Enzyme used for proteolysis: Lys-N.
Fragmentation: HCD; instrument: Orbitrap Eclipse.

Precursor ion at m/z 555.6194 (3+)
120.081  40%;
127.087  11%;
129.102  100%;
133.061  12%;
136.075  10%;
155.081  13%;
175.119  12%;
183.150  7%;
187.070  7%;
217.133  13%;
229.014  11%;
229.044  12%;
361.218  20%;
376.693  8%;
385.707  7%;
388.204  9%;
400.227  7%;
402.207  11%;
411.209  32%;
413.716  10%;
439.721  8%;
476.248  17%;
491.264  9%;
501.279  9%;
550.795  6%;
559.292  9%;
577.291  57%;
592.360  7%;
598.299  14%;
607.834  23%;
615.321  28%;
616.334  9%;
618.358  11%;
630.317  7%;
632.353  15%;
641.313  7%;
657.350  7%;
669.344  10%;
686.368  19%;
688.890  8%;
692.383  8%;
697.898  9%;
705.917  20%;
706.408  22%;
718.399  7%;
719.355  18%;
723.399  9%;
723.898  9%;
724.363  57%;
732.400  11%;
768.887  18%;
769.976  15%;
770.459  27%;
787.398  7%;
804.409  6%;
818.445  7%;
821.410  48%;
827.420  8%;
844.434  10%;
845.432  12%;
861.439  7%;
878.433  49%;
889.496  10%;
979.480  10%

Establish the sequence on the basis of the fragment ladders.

Since the precursor at m/z 555.6194 has charge 3+, its neutral mass is 1663.836 Da.

y series, C-terminal residue first, counted from water plus a proton (19.018):
y1 175.119: +156.101 = R
y? 361.218: +186.099 = perhaps W, or S + V (order unknown)
y? 476.248: +115.030 = D
y? 577.291: +101.043 = T
y? 724.363: +147.072 = F
y? 821.410: +97.047 = P
y? 878.433: +57.023 = G
y? 979.480: +101.047 = T
MH+ minus the last y ion: 685.36 = a gap (residues unknown)

b fragments, read from the N-terminus, starting with one proton (1.007):
b? 388.204: +387.197 = a gap (residues unknown)
b? 501.279: +113.075 = L/I
b? 615.321: +114.042 = N
b? 686.368: +71.047 = A
b? 787.398: +101.030 = T
b? 844.434: +57.036 = G

What the steps support is {387.197}LNATGPFTD{186.099}R; they leave the rest open. I and L are not distinguished.

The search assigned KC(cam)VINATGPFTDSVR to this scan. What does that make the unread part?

The gap of 387.197 is KC(cam)V, calculated 387.194.
The gap of 186.099 is SV, calculated 186.100.
The peptide's calculated mass is 1663.835 Da.

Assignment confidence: near certain
Matched peaks:
mz,ion
120.081,immonium F
127.087,int. GP-CO
155.081,int. GP
175.119,y1+
361.218,y3+
388.204,b3+
402.207,y7-H2O++
411.209,y7++
413.716,b8-H2O++
439.721,y8++
476.248,y4+
501.279,b4+
559.292,y5-H2O+
577.291,y5+
598.299,b5-NH3+
615.321,b5+
630.317,y12-H2O++
669.344,b6-NH3+
686.368,b6+
724.363,y6+
768.887,y14++
787.398,b7+
821.410,y7+
827.420,b8-NH3+
844.434,b8+
878.433,y8+
979.480,y9+